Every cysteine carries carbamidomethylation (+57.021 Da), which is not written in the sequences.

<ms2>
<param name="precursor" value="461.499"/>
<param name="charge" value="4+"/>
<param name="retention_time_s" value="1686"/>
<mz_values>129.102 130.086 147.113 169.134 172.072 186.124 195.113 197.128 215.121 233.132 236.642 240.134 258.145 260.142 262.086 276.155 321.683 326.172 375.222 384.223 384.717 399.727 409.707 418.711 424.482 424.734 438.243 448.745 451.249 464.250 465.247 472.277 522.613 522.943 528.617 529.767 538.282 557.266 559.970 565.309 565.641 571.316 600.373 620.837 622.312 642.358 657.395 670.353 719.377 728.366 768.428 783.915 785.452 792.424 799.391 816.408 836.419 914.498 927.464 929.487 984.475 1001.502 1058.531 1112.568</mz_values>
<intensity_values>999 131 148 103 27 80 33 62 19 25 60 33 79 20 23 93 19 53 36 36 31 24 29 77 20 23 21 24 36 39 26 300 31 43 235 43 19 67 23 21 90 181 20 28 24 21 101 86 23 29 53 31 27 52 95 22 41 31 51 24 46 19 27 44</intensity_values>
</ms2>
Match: MKAEREALEQGKPVEK
Est. probability: 99%
Molecular formula: C78H135N23O26S
Calculated monoisotopic mass: 1841.9669 Da
Explained intensity: 72%
Bonds covered: 11 of 15
From protein: Remodeling and spacing factor 1-like (LOC113497447, A0A7E5VXF6)
Precursor neutral mass: 1841.967 Da
Residues whose order the peaks leave open: A3-A7
Fragment assignments:
y1-18	129.10
y4	472.28
y14^3+	528.62
y15^3+	571.32
y1	147.11
y1-17	130.09
internal PV-28	169.13
y6	657.40
y2	276.16
internal GK	186.12
y2-18	258.15
internal PV	197.13
y4^2+	236.64
internal PVE	326.17
y7-17	768.43
y14^2+	792.42
b9^2+	529.77
y3	375.22
y7-18^2+	384.22
y8	914.50
y14-17^2+	783.92
y7-17^2+	384.72
b9	1058.53
y7	785.45
b8^2+	465.25
b11^2+	622.31
y8-18^2+	448.75
b8	929.49
b7	816.41
y5	600.37
b2	260.14

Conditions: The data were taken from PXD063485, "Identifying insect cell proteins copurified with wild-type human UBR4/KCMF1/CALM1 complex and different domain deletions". Species of origin: Trichoplusia ni. Conditions of this sample: strain: High Five cells; material: purified recombinant human UBR4/KCMF1/CALM1 complex with copurified insect proteins; extract: HisTrap affinity and size-exclusion purification. Enzymatic digestion was performed using trypsin. For these measurements the instrument was Orbitrap Exploris 480 and fragmentation was done by HCD.